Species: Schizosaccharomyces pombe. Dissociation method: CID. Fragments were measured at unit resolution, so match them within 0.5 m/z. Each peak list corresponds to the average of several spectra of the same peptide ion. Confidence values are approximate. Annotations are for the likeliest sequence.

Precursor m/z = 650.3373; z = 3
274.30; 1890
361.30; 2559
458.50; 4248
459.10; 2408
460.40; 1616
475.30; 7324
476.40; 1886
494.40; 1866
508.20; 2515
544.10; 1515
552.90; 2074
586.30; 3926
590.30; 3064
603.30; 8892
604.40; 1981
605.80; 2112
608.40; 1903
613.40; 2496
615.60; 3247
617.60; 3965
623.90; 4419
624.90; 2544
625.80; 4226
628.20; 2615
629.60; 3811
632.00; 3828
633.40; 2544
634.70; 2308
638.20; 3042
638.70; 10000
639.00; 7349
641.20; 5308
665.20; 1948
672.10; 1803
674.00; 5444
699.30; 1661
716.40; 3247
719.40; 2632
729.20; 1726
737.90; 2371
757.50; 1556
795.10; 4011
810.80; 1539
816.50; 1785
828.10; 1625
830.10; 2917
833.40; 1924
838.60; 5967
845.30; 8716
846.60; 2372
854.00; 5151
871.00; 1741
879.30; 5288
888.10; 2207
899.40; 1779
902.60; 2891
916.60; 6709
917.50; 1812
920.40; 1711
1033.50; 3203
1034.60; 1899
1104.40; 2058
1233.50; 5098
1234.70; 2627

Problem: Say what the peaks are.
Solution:
- 274.30: y2 +VR
- 361.30: y3 +S
- 475.30: y4 +N
- 603.30: y5 +Q
- 716.40: y6 +L
- 845.30: y7 +E
- 916.60: y8 +A
- 458.50: y8^2+
- 615.60: y11^2+ +NSI
- 810.80: y14^2+ +FLE
- 854.00: y15^2+ +S
- 590.30: b5
- 719.40: b6 +E
- 833.40: b7 +N
- 920.40: b8 +S
- 1033.50: b9 +I
- 1104.40: b10 +A
- 552.90: b10^2+
- 1233.50: b11 +E
- 617.60: b11^2+
- 674.00: b12^2+ +L
- 737.90: b13^2+ +Q
- 795.10: b14^2+ +N
- 838.60: b15^2+ +S
- 888.10: b16^2+ +V
- 899.40: y8-17
- 508.20: b9-18^2+
- 608.40: b11-18^2+
- 476.40: y4 iso1
- 604.40: y5 iso1
- 917.50: y8 iso1
- 1034.60: b9 iso1
- 1234.70: b11 iso1

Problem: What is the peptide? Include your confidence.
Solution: IESFLENSIAELQNSVR [confident]

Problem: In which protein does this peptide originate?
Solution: Enhancer of mRNA-decapping protein 4-like protein pdc1 (pdc1, O13892), residues 812 to 828.

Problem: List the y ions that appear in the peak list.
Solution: y2, y3, y4, y5, y6, y7, y8, y11, y14 and y15.

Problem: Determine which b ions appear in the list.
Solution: b5, b6, b7, b8, b9, b10, b11, b12, b13, b14, b15 and b16.